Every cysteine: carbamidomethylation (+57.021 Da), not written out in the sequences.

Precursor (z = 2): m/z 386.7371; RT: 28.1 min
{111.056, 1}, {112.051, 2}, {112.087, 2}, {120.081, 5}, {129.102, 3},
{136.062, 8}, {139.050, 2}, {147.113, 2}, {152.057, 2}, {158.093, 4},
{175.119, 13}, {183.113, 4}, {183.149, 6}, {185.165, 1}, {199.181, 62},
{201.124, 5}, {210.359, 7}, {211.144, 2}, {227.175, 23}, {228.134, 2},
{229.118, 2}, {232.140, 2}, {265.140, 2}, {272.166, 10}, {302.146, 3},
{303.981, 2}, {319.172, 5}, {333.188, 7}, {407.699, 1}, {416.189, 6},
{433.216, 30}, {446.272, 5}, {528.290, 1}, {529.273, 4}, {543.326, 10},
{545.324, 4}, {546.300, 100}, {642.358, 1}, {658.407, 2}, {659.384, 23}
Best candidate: LLLNSGR (secure, 99%)
Mods: none; Formula: C33H61N11O10; Precursor mass error: -0.8 ppm; Intensity explained: 76%; Protein: Ankyrin repeat domain 29 (Ankrd29, D3YVV3); Protein positions: 30-36; Protein's organism: Mus musculus; Neutral mass: 771.460 Da; Residues the ladder does not order: none
Interpreted peaks: 546.300 y5, 199.181 a2, 433.216 y4, 659.384 y6, 227.175 b2, 175.119 y1, 416.189 y4-NH3, 319.172 y3, 529.273 y5-NH3, 158.093 y1-NH3, 302.146 y3-NH3, 232.140 y2, 112.087 immonium R-NH3, 228.134 int LN, 265.140 y5-NH3++, 642.358 y6-NH3, 528.290 y5-H2O

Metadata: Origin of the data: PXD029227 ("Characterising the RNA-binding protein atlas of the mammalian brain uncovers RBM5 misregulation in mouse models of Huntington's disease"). The material is from Mus musculus. Sample details: material: brain hemisphere dissociated cells; genotype: wild type (R6/2 littermate); treatment: UV cross-linked (254 nm); extract: oligo(dT) pull-down of RNA-bound peptides; method: Q Exactive HF, C18 nanoLC, DDA. Digest: trypsin. Which fragmentation method? HCD.